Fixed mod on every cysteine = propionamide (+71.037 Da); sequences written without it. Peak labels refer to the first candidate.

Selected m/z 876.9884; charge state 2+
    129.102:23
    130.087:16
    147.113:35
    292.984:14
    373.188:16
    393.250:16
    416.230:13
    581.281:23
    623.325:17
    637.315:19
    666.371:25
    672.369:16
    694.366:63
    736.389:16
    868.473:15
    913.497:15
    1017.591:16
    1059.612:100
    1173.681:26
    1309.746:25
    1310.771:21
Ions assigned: 147.11 = y1; 393.25 = y3; 637.32 = y5; 736.39 = y6; 1059.61 = y9; 1309.75 = y11; 373.19 = b4; 581.28 = b6; 694.37 = b7; 1017.59 = b10; 129.10 = y1-H2O; 130.09 = y1-NH3; 666.37 = a7; 868.47 = prec-NH3^2
Top candidate: APGFAHLPLIVEDFVK (prob. 0.99)
Mods: none
Share of listed intensity explained: 77%
Cleavages seen: 8 of 15
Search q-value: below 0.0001
Order taken from the database: A1-F4, P8-I10, E12-D13, F14-V15

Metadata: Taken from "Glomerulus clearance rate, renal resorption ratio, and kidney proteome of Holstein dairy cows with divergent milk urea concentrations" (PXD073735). The sample material stems from Bos taurus. Recorded for this sample: strain: German Holstein; material: kidney cortex and medulla; medium: total mixed ration, 15% crude protein. Enzymatic digestion was performed using trypsin. Measured on Q Exactive HF.